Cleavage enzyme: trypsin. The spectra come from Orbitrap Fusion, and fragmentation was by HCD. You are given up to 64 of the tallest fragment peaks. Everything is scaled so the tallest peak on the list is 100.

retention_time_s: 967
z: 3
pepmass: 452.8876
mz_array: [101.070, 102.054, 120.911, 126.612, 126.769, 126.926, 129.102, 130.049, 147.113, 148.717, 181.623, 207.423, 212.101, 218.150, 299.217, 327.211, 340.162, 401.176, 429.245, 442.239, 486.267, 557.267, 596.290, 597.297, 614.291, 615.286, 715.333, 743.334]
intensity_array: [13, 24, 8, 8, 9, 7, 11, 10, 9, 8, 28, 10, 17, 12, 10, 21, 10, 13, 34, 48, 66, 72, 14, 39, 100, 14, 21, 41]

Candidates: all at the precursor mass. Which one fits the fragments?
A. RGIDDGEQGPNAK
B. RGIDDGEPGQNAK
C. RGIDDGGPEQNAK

(A)
The number of matched b and y ions is 9 for A, 7 for B and 6 for C.

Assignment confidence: secure
Explained peaks: {"b6": 614.29, "b5": 557.27, "y5": 486.27, "b4": 442.24, "b7": 743.33, "y6-NH3": 597.30, "y4": 429.25, "imm E": 102.05, "a7": 715.33, "b3": 327.21, "int PN": 212.10, "imm Q": 101.07, "y2": 218.15, "y1-H2O": 129.10, "a3": 299.22, "int GPNA": 340.16, "y1": 147.11}